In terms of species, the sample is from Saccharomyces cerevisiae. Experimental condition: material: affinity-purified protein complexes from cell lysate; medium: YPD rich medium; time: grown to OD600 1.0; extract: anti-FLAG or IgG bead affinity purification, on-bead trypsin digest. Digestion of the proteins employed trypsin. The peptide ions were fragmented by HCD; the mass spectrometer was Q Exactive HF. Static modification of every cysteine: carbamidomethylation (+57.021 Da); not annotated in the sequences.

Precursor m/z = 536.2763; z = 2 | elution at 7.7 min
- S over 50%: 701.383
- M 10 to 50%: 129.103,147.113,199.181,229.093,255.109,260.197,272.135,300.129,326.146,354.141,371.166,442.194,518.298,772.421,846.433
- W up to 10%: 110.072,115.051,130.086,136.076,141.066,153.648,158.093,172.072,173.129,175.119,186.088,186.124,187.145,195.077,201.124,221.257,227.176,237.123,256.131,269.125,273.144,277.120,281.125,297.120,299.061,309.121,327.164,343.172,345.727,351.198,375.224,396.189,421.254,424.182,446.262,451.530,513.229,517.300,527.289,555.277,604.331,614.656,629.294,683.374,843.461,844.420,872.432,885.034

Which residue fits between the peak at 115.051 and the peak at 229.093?
For a gap of 114.042, the match is asparagine (N), with residue mass 114.043.

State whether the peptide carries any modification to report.
Nope.

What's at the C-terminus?
Lysine, symbol K.

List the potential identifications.
#1 GGNAAPSAADIK - secure, 99%

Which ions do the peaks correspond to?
{"y1": 147.113, "y2": 260.197, "y3": 375.224, "y4": 446.262, "y5": 517.300, "y6": 604.331, "y7": 701.383, "y7^2+": 351.198, "y8": 772.421, "y9": 843.461, "b2": 115.051, "b3": 229.093, "b4": 300.129, "b5": 371.166, "y1-H2O": 129.103, "y1-NH3": 130.086, "y7-H2O": 683.374, "b5-NH3": 354.141, "a4": 272.135, "a5": 343.172, "int. NA-CO": 158.093, "int. GN": 172.072, "int. NA": 186.088, "int. APS": 256.131, "int. AAPS": 327.164, "int. PSAAD": 442.194, "int. PSAADI": 555.277}

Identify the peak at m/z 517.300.
m/z 517.300 is y5: the last 5 residues (AADIK), charge 1+.